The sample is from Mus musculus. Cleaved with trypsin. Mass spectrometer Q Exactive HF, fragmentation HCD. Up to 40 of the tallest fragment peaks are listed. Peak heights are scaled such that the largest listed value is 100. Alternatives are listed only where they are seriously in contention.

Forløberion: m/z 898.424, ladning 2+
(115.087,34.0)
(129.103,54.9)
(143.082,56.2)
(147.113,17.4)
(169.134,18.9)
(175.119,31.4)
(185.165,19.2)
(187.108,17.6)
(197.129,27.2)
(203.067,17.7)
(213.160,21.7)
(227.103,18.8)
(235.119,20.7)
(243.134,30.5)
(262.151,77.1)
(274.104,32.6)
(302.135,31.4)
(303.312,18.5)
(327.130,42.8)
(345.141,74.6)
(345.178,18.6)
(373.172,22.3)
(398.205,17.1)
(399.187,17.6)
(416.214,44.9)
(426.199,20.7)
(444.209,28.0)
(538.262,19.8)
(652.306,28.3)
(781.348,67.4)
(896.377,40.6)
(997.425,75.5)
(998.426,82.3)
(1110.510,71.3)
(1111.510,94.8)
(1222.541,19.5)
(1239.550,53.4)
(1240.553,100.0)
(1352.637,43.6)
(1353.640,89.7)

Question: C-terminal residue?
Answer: Arginine (R)

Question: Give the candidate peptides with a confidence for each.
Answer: {"AASDVLELTDENFESR": 0.99}

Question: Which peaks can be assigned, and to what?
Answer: 175.119 (y1); 262.151 (y2); 538.262 (y4); 652.306 (y5); 781.348 (y6); 896.377 (y7); 997.425 (y8); 1110.510 (y9); 1239.550 (y10); 1352.637 (y11); 143.082 (b2); 345.141 (b4); 444.209 (b5); 327.130 (b4-H2O); 426.199 (b5-H2O); 115.087 (a2); 416.214 (a5); 185.165 (internal-VL-CO); 203.067 (internal-SD); 213.160 (internal-VL); 243.134 (internal-LE); 274.104 (internal-ASD); 302.135 (internal-SDV); 373.172 (internal-ASDV); 998.426 (y8 isotope); 1111.510 (y9 isotope)

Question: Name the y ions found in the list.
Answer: y1, y2, y4, y5, y6, y7, y8, y9, y10 and y11.

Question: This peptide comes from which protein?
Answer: Protein disulfide-isomerase A3 (Pdia3, P27773), residues 23 to 38.